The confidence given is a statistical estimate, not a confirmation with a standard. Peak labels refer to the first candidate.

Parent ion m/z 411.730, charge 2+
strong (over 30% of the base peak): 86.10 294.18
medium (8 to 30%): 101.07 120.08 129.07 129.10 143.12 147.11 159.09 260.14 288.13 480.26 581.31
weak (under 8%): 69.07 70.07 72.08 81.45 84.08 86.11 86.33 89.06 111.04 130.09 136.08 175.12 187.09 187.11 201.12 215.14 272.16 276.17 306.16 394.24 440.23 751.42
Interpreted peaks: 147.11 (y1+ +K); 294.18 (y2+ +F); 480.26 (y3+ +W); 581.31 (y4+ +T); 751.42 (y6+ +GI); 129.07 (b2+ +AG); 129.10 (y1-H2O+); 130.09 (y1-NH3+); 276.17 (y2-H2O+); 101.07 (a2+); 215.14 (internal-IT); 260.14 (internal-TW-CO); 272.16 (internal-GIT); 288.13 (internal-TW); 84.08 (imm. K-NH3); 86.10 (imm. L/I); 120.08 (imm. F); 159.09 (imm. W)
Interpretation: AGITWFK, 99%
Explained intensity: 85%
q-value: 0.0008
Neutral mass: 821.445 Da
Residues the ladder does not order: none

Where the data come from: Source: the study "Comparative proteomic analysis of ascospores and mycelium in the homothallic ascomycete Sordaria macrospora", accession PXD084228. Derived from Sordaria macrospora. Digestion: trypsin. The peptide ions were fragmented by HCD; the mass spectrometer was Q Exactive HF.